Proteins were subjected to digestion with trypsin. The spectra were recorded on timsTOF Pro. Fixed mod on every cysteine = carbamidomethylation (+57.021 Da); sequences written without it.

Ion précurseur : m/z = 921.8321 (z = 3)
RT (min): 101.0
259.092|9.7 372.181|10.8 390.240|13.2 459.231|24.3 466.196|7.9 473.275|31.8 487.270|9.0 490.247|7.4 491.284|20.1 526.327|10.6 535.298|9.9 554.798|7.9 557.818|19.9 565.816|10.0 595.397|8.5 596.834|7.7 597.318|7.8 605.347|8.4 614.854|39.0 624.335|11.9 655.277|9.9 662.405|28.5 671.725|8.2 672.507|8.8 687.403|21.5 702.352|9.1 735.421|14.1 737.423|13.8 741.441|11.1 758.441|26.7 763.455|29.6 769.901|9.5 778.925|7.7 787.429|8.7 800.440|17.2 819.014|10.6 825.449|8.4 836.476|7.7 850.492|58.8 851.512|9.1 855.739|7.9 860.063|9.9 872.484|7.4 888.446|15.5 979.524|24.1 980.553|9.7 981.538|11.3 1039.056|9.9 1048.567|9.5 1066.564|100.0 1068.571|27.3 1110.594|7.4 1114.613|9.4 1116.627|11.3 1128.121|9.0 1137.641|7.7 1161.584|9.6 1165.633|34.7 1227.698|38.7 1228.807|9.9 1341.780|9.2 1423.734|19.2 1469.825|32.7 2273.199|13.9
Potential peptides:
1. IIYTPVAGGLEIIEEVSESTTTTVLK | 99%
Modifications: none; Chemical formula: C124H207N27O43; Calculated mass: 2762.4841 Da; Precursor error: -3.5 ppm
Fragment assignments: y6 (662.405); y7 (763.455); y8 (850.492); y9 (979.524); y10 (1066.564); y11 (1165.633); y13 (1423.734); y15++ (825.449); y20++ (1039.056); y22 (2273.199); b3 (390.240); b4 (491.284); b6 (687.403); b7 (758.441); b9 (872.484); b11 (1114.613); b12 (1227.698); b14 (1469.825); y10-H2O (1048.567); y22-H2O++ (1128.121); b4-H2O (473.275); int. EE (259.092)